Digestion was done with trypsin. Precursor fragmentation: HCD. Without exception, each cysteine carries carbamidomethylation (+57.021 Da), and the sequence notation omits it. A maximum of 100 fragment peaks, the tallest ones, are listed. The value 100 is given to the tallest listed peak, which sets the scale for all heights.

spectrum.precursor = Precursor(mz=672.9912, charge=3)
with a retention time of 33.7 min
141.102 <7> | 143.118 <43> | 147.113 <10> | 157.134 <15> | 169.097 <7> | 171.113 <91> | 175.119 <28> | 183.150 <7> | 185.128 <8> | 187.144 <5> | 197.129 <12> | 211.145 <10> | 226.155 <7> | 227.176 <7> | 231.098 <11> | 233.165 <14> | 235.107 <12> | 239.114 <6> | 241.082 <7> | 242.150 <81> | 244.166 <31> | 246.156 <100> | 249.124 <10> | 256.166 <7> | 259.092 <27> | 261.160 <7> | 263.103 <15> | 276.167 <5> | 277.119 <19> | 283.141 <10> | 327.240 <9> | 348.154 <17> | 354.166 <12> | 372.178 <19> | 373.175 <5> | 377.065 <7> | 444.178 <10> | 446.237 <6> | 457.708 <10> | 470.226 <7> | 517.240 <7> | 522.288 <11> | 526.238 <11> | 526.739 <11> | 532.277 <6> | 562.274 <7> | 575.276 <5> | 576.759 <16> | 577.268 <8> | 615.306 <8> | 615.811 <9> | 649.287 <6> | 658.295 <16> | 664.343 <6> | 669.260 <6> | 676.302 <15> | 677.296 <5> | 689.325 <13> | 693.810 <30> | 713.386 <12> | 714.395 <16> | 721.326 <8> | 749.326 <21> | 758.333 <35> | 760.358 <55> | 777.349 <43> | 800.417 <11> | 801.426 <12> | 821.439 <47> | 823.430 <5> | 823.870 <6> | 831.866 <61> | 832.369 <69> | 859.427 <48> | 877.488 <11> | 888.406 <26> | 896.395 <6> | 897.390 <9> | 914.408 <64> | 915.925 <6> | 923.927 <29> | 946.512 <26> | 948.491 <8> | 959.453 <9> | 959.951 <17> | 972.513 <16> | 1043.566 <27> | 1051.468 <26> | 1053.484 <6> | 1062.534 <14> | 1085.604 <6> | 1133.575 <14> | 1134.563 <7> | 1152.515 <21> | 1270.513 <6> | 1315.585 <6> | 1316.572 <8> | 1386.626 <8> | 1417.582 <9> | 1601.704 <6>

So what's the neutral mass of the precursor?
In daltons, 2015.952, from (m/z − 1.00728) × 3.

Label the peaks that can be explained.
mz,ion
143.12,a2
157.13,int(AL-CO)
171.11,b2
175.12,y1
185.13,int(AL)
233.17,int(LF-CO)
235.11,int(AY)
239.11,int(TH)
242.15,b3
246.16,y2
249.12,int(FE-CO)
256.17,int(AAL)
261.16,int(LF)
277.12,int(FE)
348.15,int(FEA)
457.71,y8(2+)
526.24,y9(2+)
526.74,y9(2+) 13C
576.76,y10(2+)
649.29,y11-H2O(2+)
658.30,y11(2+)
676.30,y6
693.81,y12(2+)
749.33,y13-H2O(2+)
758.33,y13(2+)
777.35,y7
831.87,y14(2+)
832.37,y14(2+) 13C
888.41,y15(2+)
896.40,y8-H2O
897.39,y8-NH3
914.41,y8
923.93,y16(2+)
948.49,b9-H2O
959.45,y17(2+)
959.95,y17(2+) 13C
1051.47,y9
1152.52,y10
1315.59,y11
1386.63,y12

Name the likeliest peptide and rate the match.
VAALFEAYTHHTNNSDAR [99%]

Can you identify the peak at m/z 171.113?
The m/z 171.113 peak is b2, meaning the first 2 residues (VA), charge 1+.